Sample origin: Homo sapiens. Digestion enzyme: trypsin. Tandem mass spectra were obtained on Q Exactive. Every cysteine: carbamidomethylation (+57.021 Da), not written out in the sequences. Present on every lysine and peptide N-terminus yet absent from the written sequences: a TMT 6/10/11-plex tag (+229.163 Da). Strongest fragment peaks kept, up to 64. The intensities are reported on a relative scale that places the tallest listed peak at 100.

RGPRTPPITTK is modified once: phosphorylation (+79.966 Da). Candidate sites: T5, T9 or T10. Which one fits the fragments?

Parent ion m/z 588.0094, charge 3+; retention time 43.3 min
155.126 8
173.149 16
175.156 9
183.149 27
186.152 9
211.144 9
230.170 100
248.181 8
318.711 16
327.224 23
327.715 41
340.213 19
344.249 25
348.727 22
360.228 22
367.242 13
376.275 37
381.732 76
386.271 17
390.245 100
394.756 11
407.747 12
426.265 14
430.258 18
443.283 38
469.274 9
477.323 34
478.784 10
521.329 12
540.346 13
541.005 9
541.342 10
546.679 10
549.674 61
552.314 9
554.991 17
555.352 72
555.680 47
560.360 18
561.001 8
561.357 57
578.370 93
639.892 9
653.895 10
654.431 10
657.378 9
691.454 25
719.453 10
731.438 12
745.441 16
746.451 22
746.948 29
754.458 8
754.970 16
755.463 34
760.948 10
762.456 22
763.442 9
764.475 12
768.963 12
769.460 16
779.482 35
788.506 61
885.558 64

Checked against y3 at 578.370, y5 at 788.506 and y6 at 885.558: T5 fits, no fit for T9. Judged by y3 at 578.370, y5 at 788.506 and y6 at 885.558, the fit is to T5 and not to T10. The modification is on T5: RGPRT(ph)PPITTK.

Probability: 0.99
Annotation: 183.149 [internal-PI-CO] | 211.144 [internal-PI] | 230.170 [whole tag] | 340.213 [b4-NH3++] | 348.727 [b4++] | 376.275 [y1] | 386.271 [b1] | 390.245 [b5-H3PO4++] | 394.756 [y5++] | 426.265 [b2-NH3] | 443.283 [y6++] | 477.323 [y2] | 540.346 [b3] | 555.352 [prec-H3PO4+++] | 560.360 [y3-H2O] | 578.370 [y3] | 639.892 [y10-H3PO4++] | 691.454 [y4] | 779.482 [b5-H3PO4] | 788.506 [y5] | 885.558 [y6]